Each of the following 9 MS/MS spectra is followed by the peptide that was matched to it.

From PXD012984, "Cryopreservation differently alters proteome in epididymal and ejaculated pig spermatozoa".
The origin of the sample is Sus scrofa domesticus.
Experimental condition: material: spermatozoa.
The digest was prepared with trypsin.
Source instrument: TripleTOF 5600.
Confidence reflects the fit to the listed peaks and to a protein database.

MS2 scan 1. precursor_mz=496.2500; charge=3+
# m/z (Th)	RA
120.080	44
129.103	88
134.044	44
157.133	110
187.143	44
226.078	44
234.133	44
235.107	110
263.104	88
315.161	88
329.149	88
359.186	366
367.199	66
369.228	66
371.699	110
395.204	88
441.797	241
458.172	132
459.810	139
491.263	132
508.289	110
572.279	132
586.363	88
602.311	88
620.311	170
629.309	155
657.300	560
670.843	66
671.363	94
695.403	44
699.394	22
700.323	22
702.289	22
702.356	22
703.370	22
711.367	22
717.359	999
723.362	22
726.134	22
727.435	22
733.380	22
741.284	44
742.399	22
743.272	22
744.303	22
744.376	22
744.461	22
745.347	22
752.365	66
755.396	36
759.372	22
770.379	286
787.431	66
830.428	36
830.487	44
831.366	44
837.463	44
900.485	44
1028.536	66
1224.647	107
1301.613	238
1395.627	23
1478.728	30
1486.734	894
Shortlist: {"FDKEHIPEAC[+57.0215]LK": "highly likely"}
Molecular formula: C66H103N17O20S; Order not fixed by the main ion series: F1-D2, K3-H5, A9-K12
Ion assignments:
717.359: y6
1486.734: precursor
657.300: b5
359.186: y6^2
770.379: b6
620.311: y5
458.172: internal PEAC[+57.0215]
491.263: y4
235.107: a2
508.289: internal KEHI
1224.647: y10
129.103: y1-H2O
263.104: b2
329.149: b5^2
395.204: internal KEH
752.365: b6-H2O
120.080: imm. F
830.428: y7
700.323: y6-NH3

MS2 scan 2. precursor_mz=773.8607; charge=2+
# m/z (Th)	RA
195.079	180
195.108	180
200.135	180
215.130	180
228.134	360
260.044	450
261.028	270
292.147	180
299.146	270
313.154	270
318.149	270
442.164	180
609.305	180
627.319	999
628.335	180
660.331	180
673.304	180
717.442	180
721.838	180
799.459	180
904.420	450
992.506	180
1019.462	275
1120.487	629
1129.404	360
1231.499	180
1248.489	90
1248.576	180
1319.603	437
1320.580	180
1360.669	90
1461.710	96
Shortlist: {"NLAQTDGGYPGYYK": "highly likely"}
Molecular formula: C70H99N17O23; Order not fixed by the main ion series: N1-L2, G7-Y9, P10-K14
Ion assignments:
627.319: y5
1120.487: y10
904.420: y8
1319.603: y12
228.134: b2
1019.462: y9
318.149: internal GYP
1248.576: y11

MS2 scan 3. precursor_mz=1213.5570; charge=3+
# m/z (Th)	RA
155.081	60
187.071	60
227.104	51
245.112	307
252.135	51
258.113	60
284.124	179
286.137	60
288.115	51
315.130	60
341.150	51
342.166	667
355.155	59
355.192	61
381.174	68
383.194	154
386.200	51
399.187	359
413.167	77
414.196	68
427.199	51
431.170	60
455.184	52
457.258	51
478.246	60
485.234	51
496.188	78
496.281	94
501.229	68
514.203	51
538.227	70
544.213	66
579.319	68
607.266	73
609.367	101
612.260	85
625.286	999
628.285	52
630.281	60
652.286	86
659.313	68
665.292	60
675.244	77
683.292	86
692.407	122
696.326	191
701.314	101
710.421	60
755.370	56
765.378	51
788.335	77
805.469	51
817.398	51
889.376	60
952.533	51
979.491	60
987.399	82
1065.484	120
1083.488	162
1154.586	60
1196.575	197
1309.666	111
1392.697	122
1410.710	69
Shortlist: {"GAGEVSEAPADVILTIESDVEDLGEETDTAPEGPPE": "highly likely"}
Molecular formula: C153H240N36O66; Order not fixed by the main ion series: G1-E4, P9-V12, I16-T29, P31-E32, P35-E36
Ion assignments:
625.286: y6
342.166: y3
399.187: y4
245.112: y2
1196.575: b13
696.326: y7
284.124: internal PAD
1083.488: b12
383.194: internal PADV
1392.697: b15-H2O
1065.484: b12-H2O
1309.666: b14
701.314: b8
683.292: b8-H2O
612.260: b7-H2O
607.266: y6-H2O
1410.710: b15
381.174: y4-H2O
414.196: b5
501.229: b6
155.081: internal GP
187.071: internal GE
315.130: b4
630.281: b7
227.104: y2-H2O
252.135: internal GPP
386.200: a5

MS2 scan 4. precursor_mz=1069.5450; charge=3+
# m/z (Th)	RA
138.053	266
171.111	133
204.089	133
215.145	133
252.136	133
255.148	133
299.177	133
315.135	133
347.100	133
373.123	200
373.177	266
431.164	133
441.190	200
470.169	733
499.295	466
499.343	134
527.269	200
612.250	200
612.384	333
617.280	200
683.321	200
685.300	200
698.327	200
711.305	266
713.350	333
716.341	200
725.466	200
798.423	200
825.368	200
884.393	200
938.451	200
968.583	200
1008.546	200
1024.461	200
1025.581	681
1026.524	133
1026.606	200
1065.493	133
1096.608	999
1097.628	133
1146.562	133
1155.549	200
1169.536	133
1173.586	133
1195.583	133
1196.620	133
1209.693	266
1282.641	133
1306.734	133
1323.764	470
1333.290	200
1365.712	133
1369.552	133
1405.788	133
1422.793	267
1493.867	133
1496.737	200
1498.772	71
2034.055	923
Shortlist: {"ITWDELASSGLPPC[+57.0215]DAAVNLAGENILNPLR": "highly likely"}
Molecular formula: C140H224N38O46S; Order not fixed by the main ion series: I1-T2, W3-L11, P12-A16, G22-N24, N27-R30
Ion assignments:
1096.608: y10
2034.055: y19
470.169: internal PPC[+57.0215]D
1025.581: y9
1323.764: y12
499.295: y4
612.384: y5
1422.793: y13
1209.693: y11
725.466: y6
1008.546: y9-NH3
1155.549: b11-H2O
1496.737: y28^2
171.111: internal GL
347.100: internal C[+57.0215]DA
1173.586: b11
1306.734: y12-NH3
1405.788: y13-NH3
1493.867: y14

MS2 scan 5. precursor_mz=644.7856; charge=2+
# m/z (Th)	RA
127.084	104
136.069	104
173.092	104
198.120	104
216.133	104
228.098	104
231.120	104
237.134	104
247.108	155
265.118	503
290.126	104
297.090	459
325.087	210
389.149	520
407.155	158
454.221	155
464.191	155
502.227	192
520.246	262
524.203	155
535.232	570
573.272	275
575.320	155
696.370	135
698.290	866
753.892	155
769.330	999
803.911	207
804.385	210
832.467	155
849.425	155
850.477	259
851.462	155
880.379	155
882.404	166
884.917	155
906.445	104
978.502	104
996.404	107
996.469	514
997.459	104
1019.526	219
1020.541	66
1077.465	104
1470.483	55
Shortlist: {"EYNLAYAC[+57.0215]ER": "almost certain"}
Molecular formula: C55H81N15O19S; Order not fixed by the main ion series: E1-Y2, C8-R10
Ion assignments:
769.330: y6
698.290: y5
535.232: y4
389.149: b3-H2O
996.469: y8
265.118: a2
573.272: b5-H2O
520.246: b4
502.227: b4-H2O
882.404: y7
407.155: b3
464.191: y3

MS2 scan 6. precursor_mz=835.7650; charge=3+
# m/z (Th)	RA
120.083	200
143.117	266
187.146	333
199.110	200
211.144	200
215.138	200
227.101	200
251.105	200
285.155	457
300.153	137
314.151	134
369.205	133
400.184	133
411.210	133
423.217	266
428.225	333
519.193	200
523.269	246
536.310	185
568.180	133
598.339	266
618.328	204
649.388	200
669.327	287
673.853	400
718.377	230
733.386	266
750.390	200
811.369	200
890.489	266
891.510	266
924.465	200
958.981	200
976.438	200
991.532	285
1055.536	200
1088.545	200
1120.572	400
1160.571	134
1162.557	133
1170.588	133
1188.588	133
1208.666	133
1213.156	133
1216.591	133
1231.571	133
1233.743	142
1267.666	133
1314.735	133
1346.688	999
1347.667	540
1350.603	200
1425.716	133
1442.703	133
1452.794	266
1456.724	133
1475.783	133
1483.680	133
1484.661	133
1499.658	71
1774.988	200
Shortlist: {"TLYLPGSWLQPEDNEIILFEK": "highly likely"}
Molecular formula: C118H177N25O35; Order not fixed by the main ion series: T1-L2, Y3-Q10, P11-E12, D13-N14, E15-I16, F19-K21
Ion assignments:
1346.688: y11
673.853: y11^2
1120.572: y9
187.146: a2
428.225: internal WLQ
669.327: internal PGSWLQ
423.217: y3
891.510: y7
120.083: imm. F
215.138: b2
649.388: y5
1055.536: y18-H2O^2
536.310: y4
1456.724: y12-H2O
1483.680: b13-NH3

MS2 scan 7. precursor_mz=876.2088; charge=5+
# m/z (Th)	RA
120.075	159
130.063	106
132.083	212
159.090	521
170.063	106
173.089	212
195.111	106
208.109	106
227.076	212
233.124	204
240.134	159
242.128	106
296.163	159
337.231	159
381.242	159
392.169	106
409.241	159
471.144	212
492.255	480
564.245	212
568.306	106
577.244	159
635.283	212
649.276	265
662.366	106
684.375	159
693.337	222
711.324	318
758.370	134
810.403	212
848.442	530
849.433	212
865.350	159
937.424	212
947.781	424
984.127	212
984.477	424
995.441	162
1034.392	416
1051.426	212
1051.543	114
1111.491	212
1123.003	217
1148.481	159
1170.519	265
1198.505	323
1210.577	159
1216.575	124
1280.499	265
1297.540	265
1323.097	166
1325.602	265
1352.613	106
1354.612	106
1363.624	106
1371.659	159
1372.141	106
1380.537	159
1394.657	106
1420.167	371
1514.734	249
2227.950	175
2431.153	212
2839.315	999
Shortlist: {"WGEDPHSQGGFVLQPPTLWQKDEDDEREHDWAVPYGR": "highly likely"}
Molecular formula: C196H274N54O62; Order not fixed by the main ion series: W1-G10, L13-Q14, T17-W19, Q20-D22, E23-D25, R27-D30, P34-R37
Ion assignments:
2839.315: y23
848.442: y7
159.090: imm. W
492.255: y4
1034.392: b10-NH3
1420.167: y23^2
1198.505: b11
649.276: b12^2
1297.540: b12
1514.734: y12
693.337: y11^2
1123.003: y18^2
1051.426: b10
937.424: y15^2
2227.950: y18-NH3
1323.097: y21^2
296.163: y5^2
195.111: internal PP
662.366: y6

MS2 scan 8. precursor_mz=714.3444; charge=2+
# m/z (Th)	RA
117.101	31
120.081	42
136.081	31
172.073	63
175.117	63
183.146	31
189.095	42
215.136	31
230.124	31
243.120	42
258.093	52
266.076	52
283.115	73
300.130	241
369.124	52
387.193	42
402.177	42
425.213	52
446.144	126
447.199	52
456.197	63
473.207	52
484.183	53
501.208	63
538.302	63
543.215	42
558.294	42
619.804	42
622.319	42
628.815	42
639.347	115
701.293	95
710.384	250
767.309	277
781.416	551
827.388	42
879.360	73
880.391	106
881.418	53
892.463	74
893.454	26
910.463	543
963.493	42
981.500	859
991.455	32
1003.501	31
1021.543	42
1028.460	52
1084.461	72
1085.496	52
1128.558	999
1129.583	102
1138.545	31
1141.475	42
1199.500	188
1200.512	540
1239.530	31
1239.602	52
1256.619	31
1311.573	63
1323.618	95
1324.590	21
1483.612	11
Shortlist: {"NGQFAEAATLYSR": "highly likely"}
Molecular formula: C62H94N18O21; Order not fixed by the main ion series: N1-G2, Y11-S12
Ion assignments:
1128.558: y10
981.500: y9
781.416: y7
910.463: y8
710.384: y6
300.130: b3
639.347: y5
701.293: b7-NH3
892.463: y8-H2O
172.073: b2
175.117: y1
501.208: b5-NH3
538.302: y4
425.213: y3
447.199: b4
1239.602: y11-NH3
120.081: imm. F
619.804: y11-H2O^2
622.319: y5-NH3
628.815: y11^2
963.493: y9-H2O
1003.501: b10
1256.619: y11

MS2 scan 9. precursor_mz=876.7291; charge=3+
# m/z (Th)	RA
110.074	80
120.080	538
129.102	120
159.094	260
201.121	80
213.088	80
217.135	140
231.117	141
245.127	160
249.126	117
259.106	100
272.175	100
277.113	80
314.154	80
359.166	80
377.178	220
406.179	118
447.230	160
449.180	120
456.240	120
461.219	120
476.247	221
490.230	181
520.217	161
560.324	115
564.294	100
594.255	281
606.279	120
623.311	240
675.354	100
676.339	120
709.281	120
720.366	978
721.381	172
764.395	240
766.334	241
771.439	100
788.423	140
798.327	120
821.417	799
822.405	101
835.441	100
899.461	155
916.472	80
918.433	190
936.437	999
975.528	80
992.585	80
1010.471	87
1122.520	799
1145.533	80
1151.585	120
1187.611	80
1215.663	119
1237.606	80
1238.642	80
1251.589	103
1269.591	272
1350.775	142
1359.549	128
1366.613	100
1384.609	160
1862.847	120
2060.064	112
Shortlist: {"EFFGGLDPFSFDFWDTPFVSDR": "almost certain"}
Molecular formula: C127H162N26O36; Order not fixed by the main ion series: E1-F2, F3-D7, P8-F9, S10-F11, S20-R22
Ion assignments:
936.437: y8
720.366: y6
821.417: y7
1122.520: y9
120.080: imm. F
594.255: internal PFSFD
1269.591: y10
159.094: imm. W
766.334: b7
623.311: y5
476.247: y4
377.178: y3
918.433: y8-H2O
520.217: b5-H2O
245.127: internal PF
1384.609: y11
217.135: internal PF-CO
1862.847: y15
449.180: internal DFW
606.279: y5-NH3
406.179: b3-H2O
249.126: a2
1251.589: y10-H2O
259.106: b2-H2O
1366.613: y11-H2O
1010.471: b9
213.088: internal DP
277.113: b2
359.166: y3-H2O